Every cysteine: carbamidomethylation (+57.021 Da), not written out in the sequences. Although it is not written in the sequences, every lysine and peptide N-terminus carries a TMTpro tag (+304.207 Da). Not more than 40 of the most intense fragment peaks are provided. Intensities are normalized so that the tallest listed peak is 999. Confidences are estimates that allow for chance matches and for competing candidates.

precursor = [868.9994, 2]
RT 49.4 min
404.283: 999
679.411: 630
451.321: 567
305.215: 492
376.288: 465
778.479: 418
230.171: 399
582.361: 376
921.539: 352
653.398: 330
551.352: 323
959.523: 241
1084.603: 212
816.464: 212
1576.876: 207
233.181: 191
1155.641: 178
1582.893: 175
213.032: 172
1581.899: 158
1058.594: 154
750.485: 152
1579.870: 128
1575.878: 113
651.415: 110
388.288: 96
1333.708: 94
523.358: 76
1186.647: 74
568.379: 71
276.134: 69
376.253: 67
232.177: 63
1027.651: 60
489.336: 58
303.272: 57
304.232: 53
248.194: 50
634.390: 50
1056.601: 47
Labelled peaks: {"b1": 404.283, "b3": 679.411, "y1": 451.321, "cleaved tag": 305.215, "a1": 376.288, "b4": 778.479, "y2": 582.361, "b5": 921.539, "y3": 653.398, "b2": 551.352, "y5": 959.523, "b6": 1084.603, "y4": 816.464, "b7": 1155.641, "y6": 1058.594, "a4": 750.485, "a3": 651.415, "y8": 1333.708, "a2": 523.358, "y7": 1186.647, "int. FQ": 276.134, "a6": 1056.601}
Candidate peptides:
1. VFQVE(+14.02)YAMK (90%)
PTMs: methylation on E5
Molecular formula: C69[13C]14H131N13[15N]4O20S
Theoretical neutral mass: 1735.9828 Da
Precursor error: +0.8 ppm
Share of listed intensity explained: 75%
Backbone bonds with an ion: 8 of 8
Taxon: Homo sapiens
Residues whose order the peaks leave open: none

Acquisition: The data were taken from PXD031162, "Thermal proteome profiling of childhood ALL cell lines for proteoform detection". Organism of origin: Homo sapiens. The sample: material: cells; health: childhood B cell precursor acute lymphoblastic leukemia; extract: soluble protein after heat treatment; fraction: 56. The digestion used trypsin. MS2 spectra: HCD, acquired on Q Exactive HF.